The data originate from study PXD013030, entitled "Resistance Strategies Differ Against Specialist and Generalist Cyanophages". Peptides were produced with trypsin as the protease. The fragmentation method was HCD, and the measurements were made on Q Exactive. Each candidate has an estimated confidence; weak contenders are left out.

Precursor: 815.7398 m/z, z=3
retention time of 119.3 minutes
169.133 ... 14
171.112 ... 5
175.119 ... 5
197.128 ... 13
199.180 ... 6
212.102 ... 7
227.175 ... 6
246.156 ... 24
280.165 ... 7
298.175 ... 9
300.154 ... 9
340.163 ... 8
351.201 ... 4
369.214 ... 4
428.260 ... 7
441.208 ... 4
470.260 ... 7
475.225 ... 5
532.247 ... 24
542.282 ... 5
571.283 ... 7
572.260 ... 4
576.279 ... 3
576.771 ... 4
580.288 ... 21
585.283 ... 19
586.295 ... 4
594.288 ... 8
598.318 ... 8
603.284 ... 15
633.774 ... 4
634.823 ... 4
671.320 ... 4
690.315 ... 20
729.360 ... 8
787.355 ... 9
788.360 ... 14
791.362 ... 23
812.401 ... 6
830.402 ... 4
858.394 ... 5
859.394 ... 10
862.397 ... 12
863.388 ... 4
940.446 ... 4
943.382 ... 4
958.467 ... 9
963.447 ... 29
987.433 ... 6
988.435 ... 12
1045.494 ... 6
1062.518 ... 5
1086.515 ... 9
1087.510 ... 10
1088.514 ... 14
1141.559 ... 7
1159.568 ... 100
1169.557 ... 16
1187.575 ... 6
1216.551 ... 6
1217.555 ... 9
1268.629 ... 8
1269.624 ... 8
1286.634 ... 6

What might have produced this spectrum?
  ILDQQMTQQTVPVTATSAGGGDAR (prob. 0.99)

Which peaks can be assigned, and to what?
internal-VP-CO = 169.133, y1 = 175.119, internal-VP = 197.128, a2 = 199.180, b2 = 227.175, y2 = 246.156, internal-TVP-H2O = 280.165, internal-TVP = 298.175, internal-PVTA = 369.214, b4 = 470.260, y5 = 475.225, y6 = 532.247, y13-H2O 2+ = 571.283, y13 2+ = 580.288, b5 = 598.318, y7 = 603.284, y8 = 690.315, b6 = 729.360, y9 = 791.362, b7-H2O = 812.401, b7 = 830.402, y10 = 862.397, b8-H2O = 940.446, b8 = 958.467, y11 = 963.447, y12-NH3 = 1045.494, y12 = 1062.518, b9 = 1086.515, b9 M+1 = 1087.510, b9 M+2 = 1088.514, y13-H2O = 1141.559, y13 = 1159.568, b10-H2O = 1169.557, b10 = 1187.575, b11-H2O = 1268.629, b11-H2O M+1 = 1269.624, b11 = 1286.634
Likely also present: AVELEVEAPDAEEAR [z=2] - b2 = 171.112, b3 = 300.154, b5 = 542.282, y7 = 787.355, y8 = 858.394, y9 = 987.433